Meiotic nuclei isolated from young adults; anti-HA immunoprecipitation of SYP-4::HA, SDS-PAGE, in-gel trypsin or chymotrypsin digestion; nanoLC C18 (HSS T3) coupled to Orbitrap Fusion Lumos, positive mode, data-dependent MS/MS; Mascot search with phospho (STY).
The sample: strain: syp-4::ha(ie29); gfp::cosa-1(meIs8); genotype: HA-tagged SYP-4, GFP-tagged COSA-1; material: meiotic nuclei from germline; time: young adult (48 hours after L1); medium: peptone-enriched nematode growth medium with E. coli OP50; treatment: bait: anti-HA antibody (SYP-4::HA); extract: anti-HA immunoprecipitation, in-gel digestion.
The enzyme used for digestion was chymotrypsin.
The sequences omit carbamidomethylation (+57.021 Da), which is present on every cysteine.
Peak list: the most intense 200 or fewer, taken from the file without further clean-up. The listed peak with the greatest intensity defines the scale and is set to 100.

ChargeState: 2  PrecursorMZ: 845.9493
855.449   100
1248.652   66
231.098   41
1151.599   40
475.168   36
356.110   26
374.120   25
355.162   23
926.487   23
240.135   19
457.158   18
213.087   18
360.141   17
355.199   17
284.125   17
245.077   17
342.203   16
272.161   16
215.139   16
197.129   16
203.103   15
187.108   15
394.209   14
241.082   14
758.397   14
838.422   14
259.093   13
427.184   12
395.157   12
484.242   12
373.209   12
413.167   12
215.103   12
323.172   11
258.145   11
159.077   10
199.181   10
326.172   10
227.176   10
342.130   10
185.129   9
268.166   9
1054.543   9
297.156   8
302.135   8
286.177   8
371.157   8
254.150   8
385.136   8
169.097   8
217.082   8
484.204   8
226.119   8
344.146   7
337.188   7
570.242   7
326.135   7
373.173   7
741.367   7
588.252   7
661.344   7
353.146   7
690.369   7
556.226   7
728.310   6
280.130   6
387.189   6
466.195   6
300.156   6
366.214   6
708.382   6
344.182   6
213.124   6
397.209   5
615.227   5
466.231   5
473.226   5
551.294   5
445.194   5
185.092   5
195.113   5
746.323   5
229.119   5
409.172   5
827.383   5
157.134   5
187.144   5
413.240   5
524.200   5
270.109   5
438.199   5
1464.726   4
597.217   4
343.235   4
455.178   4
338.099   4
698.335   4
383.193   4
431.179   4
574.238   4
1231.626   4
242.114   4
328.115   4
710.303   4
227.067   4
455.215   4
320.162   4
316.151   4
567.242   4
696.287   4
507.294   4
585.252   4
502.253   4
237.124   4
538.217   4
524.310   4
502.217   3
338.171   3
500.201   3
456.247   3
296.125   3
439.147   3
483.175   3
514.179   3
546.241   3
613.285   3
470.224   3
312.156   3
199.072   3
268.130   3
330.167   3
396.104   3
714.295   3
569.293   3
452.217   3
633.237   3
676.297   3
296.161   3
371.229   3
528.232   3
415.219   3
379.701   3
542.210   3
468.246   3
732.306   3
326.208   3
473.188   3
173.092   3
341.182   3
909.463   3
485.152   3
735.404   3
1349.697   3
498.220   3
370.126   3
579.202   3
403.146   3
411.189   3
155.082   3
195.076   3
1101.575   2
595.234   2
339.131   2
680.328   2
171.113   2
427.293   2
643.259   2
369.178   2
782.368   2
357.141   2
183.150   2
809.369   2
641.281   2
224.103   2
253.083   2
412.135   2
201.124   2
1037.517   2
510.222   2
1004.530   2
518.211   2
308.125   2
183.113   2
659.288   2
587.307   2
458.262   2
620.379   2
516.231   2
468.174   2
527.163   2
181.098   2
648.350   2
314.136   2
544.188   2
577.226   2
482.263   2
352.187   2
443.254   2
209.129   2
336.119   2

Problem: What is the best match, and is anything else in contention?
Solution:
1) ILDTPPQAPPPNQRF, probability 99%

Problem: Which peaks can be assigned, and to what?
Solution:
  661.344 y5
  758.397 y6
  855.449 y7
  926.487 y8
  1054.543 y9
  1151.599 y10
  1248.652 y11
  1349.697 y12
  1464.726 y13
  227.176 b2
  342.203 b3
  443.254 b4
  741.367 y6-NH3
  838.422 y7-NH3
  909.463 y8-NH3
  1037.517 y9-NH3
  1231.626 y11-NH3
  199.181 a2
  296.125 int DTP-H2O
  296.161 int TPP
  297.156 int PQA
  312.156 int LDT-H2O
  314.136 int DTP
  323.172 int PPQ
  330.167 int LDT
  394.209 int PPQA
  411.189 int DTPP
  690.369 int PPPNQR

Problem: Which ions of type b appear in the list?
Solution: b2, b3 and b4.

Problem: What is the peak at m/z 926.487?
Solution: That's y8 at m/z 926.487, in other words the last 8 residues (APPPNQRF), charge 1+.